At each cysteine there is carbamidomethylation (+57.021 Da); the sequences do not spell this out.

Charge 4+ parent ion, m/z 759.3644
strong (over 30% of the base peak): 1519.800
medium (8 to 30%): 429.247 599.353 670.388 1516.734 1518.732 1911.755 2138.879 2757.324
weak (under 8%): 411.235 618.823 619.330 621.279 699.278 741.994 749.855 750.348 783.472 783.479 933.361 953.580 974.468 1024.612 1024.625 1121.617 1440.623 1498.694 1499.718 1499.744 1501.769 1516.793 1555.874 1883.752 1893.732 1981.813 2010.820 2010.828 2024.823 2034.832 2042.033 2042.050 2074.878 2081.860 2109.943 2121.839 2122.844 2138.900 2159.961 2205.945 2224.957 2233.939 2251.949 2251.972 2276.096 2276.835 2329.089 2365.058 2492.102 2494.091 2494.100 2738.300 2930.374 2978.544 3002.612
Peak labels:
411.24,y4-H2O
429.25,y4
599.35,y6
670.39,y7
783.47,y8
953.58,y10
1024.61,y11
1555.87,y16
1883.75,a17
1893.73,b17-H2O
1911.76,b17
2010.82,b18
2074.88,b20-CH4SO
2081.86,b19
2121.84,b20-NH3
2122.84,b20-NH3+i
2138.88,b20
2233.94,b21-H2O
2251.95,b21
2365.06,b22
2757.32,y27
Best match: NYGNNHYEGPDAM[Oxidation]HGTHVAGIIAGLPQGK
Posterior probability: 0.90
Modified residues: oxidation on M13
Elemental formula: C131H196N40O42S
Precursor error: +4.4 ppm
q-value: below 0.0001
Residues whose order the peaks leave open: N1-Y2, G3-M13, H14-H17, G24-L25, P26-K29

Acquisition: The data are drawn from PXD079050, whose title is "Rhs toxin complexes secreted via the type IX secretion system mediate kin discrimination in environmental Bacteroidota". Source species: Chryseobacterium nematophagum. The enzyme used for digestion was trypsin. Source instrument: timsTOF HT.